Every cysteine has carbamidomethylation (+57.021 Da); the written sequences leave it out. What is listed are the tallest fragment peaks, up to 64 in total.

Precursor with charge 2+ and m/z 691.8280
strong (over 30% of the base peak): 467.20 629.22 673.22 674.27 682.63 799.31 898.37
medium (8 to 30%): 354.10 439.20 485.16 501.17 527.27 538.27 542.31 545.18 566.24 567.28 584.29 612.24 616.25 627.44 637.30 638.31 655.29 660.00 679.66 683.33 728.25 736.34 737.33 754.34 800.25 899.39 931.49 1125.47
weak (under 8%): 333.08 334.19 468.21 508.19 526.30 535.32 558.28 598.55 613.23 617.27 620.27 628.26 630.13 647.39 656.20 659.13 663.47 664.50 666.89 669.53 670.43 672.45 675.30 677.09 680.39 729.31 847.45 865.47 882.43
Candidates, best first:
#1 EQNLVAVQCQGH (99%)
Mods: only the fixed ones
Elemental formula: C56H91N19O20S
Calculated mass: 1381.6408 Da
Bond coverage: 7 of 11
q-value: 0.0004
Observed mass: 1381.641 Da
Specificity: one end was not made by the enzyme
Interpreted peaks: 501.17 [y4] | 629.22 [y5] | 728.25 [y6] | 799.31 [y7] | 898.37 [y8] | 1125.47 [y10] | 627.44 [y11++] | 485.16 [b4] | 584.29 [b5] | 655.29 [b6] | 754.34 [b7] | 882.43 [b8] | 612.24 [y5-NH3] | 354.10 [b3-H2O] | 467.20 [b4-H2O] | 566.24 [b5-H2O] | 637.30 [b6-H2O] | 736.34 [b7-H2O] | 865.47 [b8-NH3] | 682.63 [precursor-H2O++] | 613.23 [y5-NH3 iso1] | 630.13 [y5 iso1] | 656.20 [b6 iso1] | 729.31 [y6 iso1] | 800.25 [y7 iso1] | 899.39 [y8 iso1]

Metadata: Sample details: run type: standard; material: synthetic tryptic peptide pool. Spectra were acquired by CID fragmentation; the instrument was Orbitrap Fusion ETD. MS2 resolution: low (0.5 m/z tolerance). The sample consists of synthetic peptides.